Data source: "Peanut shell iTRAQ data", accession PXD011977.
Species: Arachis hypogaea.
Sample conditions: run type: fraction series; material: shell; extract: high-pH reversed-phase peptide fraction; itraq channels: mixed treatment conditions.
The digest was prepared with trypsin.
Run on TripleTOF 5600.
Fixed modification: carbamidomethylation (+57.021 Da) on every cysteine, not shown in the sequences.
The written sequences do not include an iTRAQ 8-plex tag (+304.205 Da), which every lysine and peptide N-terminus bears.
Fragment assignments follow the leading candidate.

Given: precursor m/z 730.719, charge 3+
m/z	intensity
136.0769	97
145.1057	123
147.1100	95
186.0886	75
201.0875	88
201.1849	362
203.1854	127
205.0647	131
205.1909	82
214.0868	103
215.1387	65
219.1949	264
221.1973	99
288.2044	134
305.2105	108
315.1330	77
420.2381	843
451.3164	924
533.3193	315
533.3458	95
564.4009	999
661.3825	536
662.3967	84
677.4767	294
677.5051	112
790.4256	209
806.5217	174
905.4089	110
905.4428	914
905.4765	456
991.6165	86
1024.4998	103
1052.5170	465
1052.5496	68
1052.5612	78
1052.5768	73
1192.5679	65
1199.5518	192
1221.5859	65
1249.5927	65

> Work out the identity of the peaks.
y(1) +K 451.32, y(2) +I 564.40, y(3) +I 677.48, y(4) +E 806.52, y(7) +GGA 991.62, b(1) +D 420.24, b(2) +L 533.32, b(3) +Q 661.38, b(4) +E 790.43, b(5) +D 905.44, b(6) +F 1052.52, b(7) +M[Oxidation] 1199.55, b(8)-CH4SO 1192.57, b(9)-CH4SO 1249.59, internal-GGA 186.09, internal-AE 201.09, internal-M[Oxidation]G 205.06, tag ion 305.21

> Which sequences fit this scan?
DLQEDFM[Oxidation]GGAEIIK (prob. 99%)

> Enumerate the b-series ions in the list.
b1, b2, b3, b4, b5, b6 and b7.

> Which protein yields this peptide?
Tr-type G domain-containing protein (Ahy_B08g091358, A0A444Y212), residues 673 to 686; number of other genes with the same peptide: 6.